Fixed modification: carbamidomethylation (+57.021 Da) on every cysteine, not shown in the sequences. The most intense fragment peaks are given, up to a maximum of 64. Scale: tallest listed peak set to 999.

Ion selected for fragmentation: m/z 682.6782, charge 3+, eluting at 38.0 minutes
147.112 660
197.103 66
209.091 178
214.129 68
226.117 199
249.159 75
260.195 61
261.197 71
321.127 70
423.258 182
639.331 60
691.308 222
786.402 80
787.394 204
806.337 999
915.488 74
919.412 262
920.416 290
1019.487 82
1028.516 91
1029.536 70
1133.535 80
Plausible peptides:
1) GRQFSDDIVNKFTDYLK - 99%
Elemental formula: C92H140N24O29
Monoisotopic mass: 2045.0218 Da
Error: -4.4 ppm
Matched intensity: 71%
Cleavages seen: 9 of 16
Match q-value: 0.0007
Interpreted peaks:
147.112 660 y1+
197.103 66 b2-NH3+
209.091 178 unassigned
214.129 68 b2+
226.117 199 unassigned
249.159 75 unassigned
260.195 61 y2+
261.197 71 unassigned
321.127 70 unassigned
423.258 182 y3+
639.331 60 y5+
691.308 222 b6+
786.402 80 y6+
787.394 204 unassigned
806.337 999 b7+
915.488 74 unassigned
919.412 262 b8+
920.416 290 b8+ isotope
1019.487 82 unassigned
1028.516 91 unassigned
1029.536 70 unassigned
1133.535 80 unassigned

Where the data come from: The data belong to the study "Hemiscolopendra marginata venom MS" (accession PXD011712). Species sampled: Hemiscolopendra marginata. Digestion of the proteins employed trypsin. Data were collected on Q Exactive.